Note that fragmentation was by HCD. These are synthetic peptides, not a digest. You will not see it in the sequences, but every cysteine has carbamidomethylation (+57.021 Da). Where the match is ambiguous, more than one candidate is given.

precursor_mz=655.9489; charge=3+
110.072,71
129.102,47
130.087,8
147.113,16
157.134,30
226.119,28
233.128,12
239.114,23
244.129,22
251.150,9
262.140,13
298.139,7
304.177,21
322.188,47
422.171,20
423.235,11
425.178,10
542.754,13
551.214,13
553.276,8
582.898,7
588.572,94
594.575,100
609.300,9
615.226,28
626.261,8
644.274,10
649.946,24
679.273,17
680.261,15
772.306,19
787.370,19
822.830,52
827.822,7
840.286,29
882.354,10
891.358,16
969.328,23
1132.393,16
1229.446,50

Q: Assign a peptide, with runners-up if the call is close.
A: ALHTADKPYECEECDK
P(correct): 0.99
Other possibilities: none

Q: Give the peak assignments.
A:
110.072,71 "H immonium"
129.102,47 "y1-H2O"
130.087,8 "y1-NH3"
147.113,16 "y1"
157.134,30 "a2"
226.119,28 "?"
233.128,12 "?"
239.114,23 "internal-HT"
244.129,22 "y2-H2O"
251.150,9 "internal-LH"
262.140,13 "y2"
298.139,7 "?"
304.177,21 "b3-H2O"
322.188,47 "b3"
422.171,20 "y3"
423.235,11 "b4"
425.178,10 "internal-HTAD"
542.754,13 "?"
551.214,13 "y4"
553.276,8 "?"
582.898,7 "?"
588.572,94 "?"
594.575,100 "y14 3+"
609.300,9 "b6"
615.226,28 "y9 2+"
626.261,8 "?"
644.274,10 "?"
649.946,24 "parent-H2O 3+"
679.273,17 "y10 2+"
680.261,15 "y5"
772.306,19 "y12 2+"
787.370,19 "?"
822.830,52 "y13 2+"
827.822,7 "?"
840.286,29 "y6"
882.354,10 "y14-H2O 2+"
891.358,16 "y14 2+"
969.328,23 "y7"
1132.393,16 "y8"
1229.446,50 "y9"